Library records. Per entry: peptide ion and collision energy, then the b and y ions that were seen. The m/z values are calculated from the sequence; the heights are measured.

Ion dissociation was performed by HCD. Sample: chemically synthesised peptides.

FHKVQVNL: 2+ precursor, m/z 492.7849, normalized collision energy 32
132.102 24 y1
246.145 41 y2
285.135 100 b2
370.216 23 b6++
413.230 23 b3
419.251 26 y7++
512.298 37 b4
640.357 36 b5
700.435 43 y6
739.425 28 b6
837.494 8 y7

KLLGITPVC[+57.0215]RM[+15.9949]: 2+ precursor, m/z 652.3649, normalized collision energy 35
166.053 38 y1
242.186 54 b2
322.154 8 y2
339.657 8 y5++
355.270 54 b3
390.181 8 y6++
412.292 23 b4
482.185 8 y3
525.376 35 b5
569.842 8 b10++
581.253 4 y4
626.424 15 b6
678.306 100 y5
779.354 73 y6
892.438 15 y7
949.459 69 y8
982.575 4 b9
1062.543 65 y9
1175.628 15 y10

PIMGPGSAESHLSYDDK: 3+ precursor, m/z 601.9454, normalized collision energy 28
147.113 11 y1
211.144 56 b2
262.140 37 y2
342.185 10 b3
377.167 6 y3
399.206 6 b4
439.206 1 y7++
482.722 5 y8++
532.745 7 b11++
540.230 6 y4
582.762 2 y10++
589.287 3 b12++
626.278 3 y11++
627.262 19 y5
654.789 3 y12++
703.315 62 y13++
731.826 73 y14++
740.346 12 y6
771.848 13 b15++
797.346 100 y15++
829.362 2 b16++
840.392 3 b9
853.888 12 y16++
877.405 6 y7
927.424 2 b10
964.437 9 y8
1093.480 8 y9
1164.517 7 y10
1251.549 3 y11
1308.570 6 y12
1405.623 1 y13
1462.645 2 y14

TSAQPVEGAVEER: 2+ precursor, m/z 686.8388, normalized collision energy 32
175.119 3 y1
189.087 14 b2
260.124 5 b3
304.162 5 y2
388.183 7 b4
433.204 3 y3
493.251 11 y9++
532.273 3 y4
603.310 2 y5
660.331 16 y6
789.374 14 y7
888.442 6 y8
985.495 100 y9
1113.553 2 y10
1184.591 2 y11

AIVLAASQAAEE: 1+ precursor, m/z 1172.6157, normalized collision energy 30
148.060 3 y1
185.128 27 b2
284.197 100 b3
348.140 4 y3
397.281 55 b4
419.177 5 y4
468.318 80 b5
539.355 71 b6
626.387 22 b7
754.446 18 b8
825.483 49 b9
896.520 4 b10
1025.563 8 b11

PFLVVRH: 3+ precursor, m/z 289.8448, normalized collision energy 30
156.077 44 y1
206.127 3 y3++
245.128 26 b2
255.661 7 y4++
312.178 19 y2
358.213 8 b3
411.246 62 y3
510.315 100 y4
623.399 33 y5

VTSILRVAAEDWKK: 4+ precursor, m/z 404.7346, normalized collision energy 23
147.113 5 y1
201.123 24 b2
231.147 12 y3++
275.208 2 y2
288.661 4 y4++
335.716 2 b6++
353.182 2 y5++
388.701 3 y6++
405.900 3 y10+++
424.219 2 y7++
443.594 9 y11+++
461.287 6 y3
472.605 100 y12+++
506.288 98 y13+++
514.324 4 b5
551.804 5 y9++
576.314 6 y4
608.346 70 y10++
664.888 44 y11++
705.357 5 y5
708.404 21 y12++
776.394 7 y6
847.431 2 y7

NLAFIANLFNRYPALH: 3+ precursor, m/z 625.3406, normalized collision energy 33
156.077 100 y1
228.134 78 b2
269.161 18 y2
299.171 54 b3
340.198 2 y3
437.251 16 y4
446.240 9 b4
509.267 2 y8++
559.324 2 b5
565.809 3 y9++
600.314 3 y5
622.830 8 y10++
630.361 2 b6
658.349 26 y11++
714.891 18 y12++
756.415 4 y6
788.425 24 y13++
823.944 16 y14++
870.458 6 y7
880.486 2 y15++
1017.526 13 y8
1130.611 4 y9
1244.653 5 y10
1274.700 4 b11
1315.691 8 y11

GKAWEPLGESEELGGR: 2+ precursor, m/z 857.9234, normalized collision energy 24
175.119 1 y1
186.124 10 b2
257.161 8 b3
289.162 4 y3
402.246 5 y4
443.240 13 b4
531.289 2 y5
572.283 52 b5
636.807 2 y12++
660.331 2 y6
669.336 2 b6
729.847 2 y13++
747.363 8 y7
765.365 3 y14++
782.420 6 b7
829.413 3 y15++
839.441 3 b8
876.406 4 y8
933.427 12 y9
968.484 4 b9
1046.511 4 y10
1143.564 100 y11
1184.558 2 b11
1272.607 21 y12
1313.601 2 b12
1426.685 2 b13
1458.686 12 y13
1529.723 9 y14

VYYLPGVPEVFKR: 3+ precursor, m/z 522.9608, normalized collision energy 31
175.119 5 y1
263.139 34 b2
303.214 1 y2
388.227 26 y6++
426.202 19 b3
437.761 4 y7++
450.282 3 y3
466.272 2 y8++
514.798 100 y9++
539.286 2 b4
549.351 6 y4
571.340 12 y10++
652.872 2 y11++
678.393 4 y5
693.361 1 b6
734.403 1 y12++
775.446 79 y6
874.515 2 y7
931.536 7 y8
1028.589 21 y9